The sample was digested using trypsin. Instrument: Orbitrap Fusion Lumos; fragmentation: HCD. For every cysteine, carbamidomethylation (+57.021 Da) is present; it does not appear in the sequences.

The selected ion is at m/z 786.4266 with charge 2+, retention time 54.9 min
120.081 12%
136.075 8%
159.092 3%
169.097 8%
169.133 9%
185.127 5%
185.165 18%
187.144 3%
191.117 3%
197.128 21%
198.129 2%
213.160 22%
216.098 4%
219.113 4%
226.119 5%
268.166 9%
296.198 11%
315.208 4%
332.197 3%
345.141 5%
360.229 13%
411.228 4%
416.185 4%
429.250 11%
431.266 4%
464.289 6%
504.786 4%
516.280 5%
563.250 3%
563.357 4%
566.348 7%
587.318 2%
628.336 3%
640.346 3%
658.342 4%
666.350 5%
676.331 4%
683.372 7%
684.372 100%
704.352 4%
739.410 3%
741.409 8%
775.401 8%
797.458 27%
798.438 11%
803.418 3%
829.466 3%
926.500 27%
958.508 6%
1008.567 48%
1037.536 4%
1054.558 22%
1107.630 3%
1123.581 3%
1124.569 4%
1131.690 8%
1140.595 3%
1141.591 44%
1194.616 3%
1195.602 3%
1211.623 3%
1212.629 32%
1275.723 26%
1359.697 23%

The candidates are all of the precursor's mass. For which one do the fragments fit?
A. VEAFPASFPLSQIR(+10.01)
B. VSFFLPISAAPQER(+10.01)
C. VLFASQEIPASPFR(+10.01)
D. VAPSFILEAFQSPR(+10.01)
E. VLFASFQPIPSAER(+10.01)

Candidate C, VLFASQEIPASPFR(+10.01). Matched ions (b and y): 1 for A, 1 for B, 16 for C, 2 for D and 8 for E.

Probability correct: 0.99
Annotated peaks: y1 185.13, y2 332.20, y3 429.25, y4 516.28, y5 587.32, y6 684.37, y7 797.46, y8 926.50, y9 1054.56, y10 1141.59, y11 1212.63, y12 1359.70, b2 213.16, b3 360.23, b4 431.27, b7 775.40, y9-NH3 1037.54, y10-H2O 1123.58, y10-NH3 1124.57, y11-H2O 1194.62, y11-NH3 1195.60, a2 185.17, internal PA 169.10, internal FA-CO 191.12, internal SQ 216.10, internal FA 219.11, internal SQE 345.14, internal EIPA 411.23, Imm-F 120.08